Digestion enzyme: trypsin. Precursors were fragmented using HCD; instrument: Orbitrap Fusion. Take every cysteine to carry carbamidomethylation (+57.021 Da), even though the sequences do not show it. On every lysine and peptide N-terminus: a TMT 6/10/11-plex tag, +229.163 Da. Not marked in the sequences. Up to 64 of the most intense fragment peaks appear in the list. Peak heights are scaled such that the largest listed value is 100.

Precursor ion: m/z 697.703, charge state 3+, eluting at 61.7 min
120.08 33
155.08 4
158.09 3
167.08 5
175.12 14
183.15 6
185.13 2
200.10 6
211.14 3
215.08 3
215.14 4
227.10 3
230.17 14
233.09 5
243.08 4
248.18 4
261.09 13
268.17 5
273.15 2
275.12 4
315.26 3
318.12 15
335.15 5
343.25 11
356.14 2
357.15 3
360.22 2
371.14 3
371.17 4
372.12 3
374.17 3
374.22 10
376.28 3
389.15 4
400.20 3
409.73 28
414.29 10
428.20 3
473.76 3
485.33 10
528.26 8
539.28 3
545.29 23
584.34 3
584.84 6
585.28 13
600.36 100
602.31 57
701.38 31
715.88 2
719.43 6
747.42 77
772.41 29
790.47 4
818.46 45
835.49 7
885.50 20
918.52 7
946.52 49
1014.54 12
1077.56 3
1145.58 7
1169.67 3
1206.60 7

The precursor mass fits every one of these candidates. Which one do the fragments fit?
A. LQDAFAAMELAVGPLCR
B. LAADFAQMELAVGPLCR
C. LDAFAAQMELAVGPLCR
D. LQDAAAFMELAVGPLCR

B; LAADFAQMELAVGPLCR. Count the b and y ions that match: 14 for A, 19 for B, 16 for C and 14 for D.

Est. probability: 99%
Ions assigned:
immonium F: 120.08
internal-GP: 155.08
y1-NH3+: 158.09
y1+: 175.12
internal-PL-CO: 183.15
internal-LA: 185.13
internal-AQ: 200.10
internal-PL: 211.14
whole tag: 230.17
internal-ME-CO: 233.09
internal-ME-H2O: 243.08
internal-ME: 261.09
internal-GPL: 268.17
y4++: 273.15
a1+: 315.26
y2-NH3+: 318.12
y2+: 335.15
b1+: 343.25
internal-QME-H2O: 371.14
internal-PLC: 371.17
internal-MEL: 374.17
internal-QME: 389.15
b2+: 414.29
internal-GPLC: 428.20
b3+: 485.33
y4-NH3+: 528.26
y4+: 545.29
y5-NH3+: 585.28
b4+: 600.36
y5+: 602.31
y6+: 701.38
a5+: 719.43
b5+: 747.42
y7+: 772.41
a6+: 790.47
b6+: 818.46
y8+: 885.50
a7+: 918.52
b7+: 946.52
y9+: 1014.54
b8+: 1077.56
y10+: 1145.58
b9+: 1206.60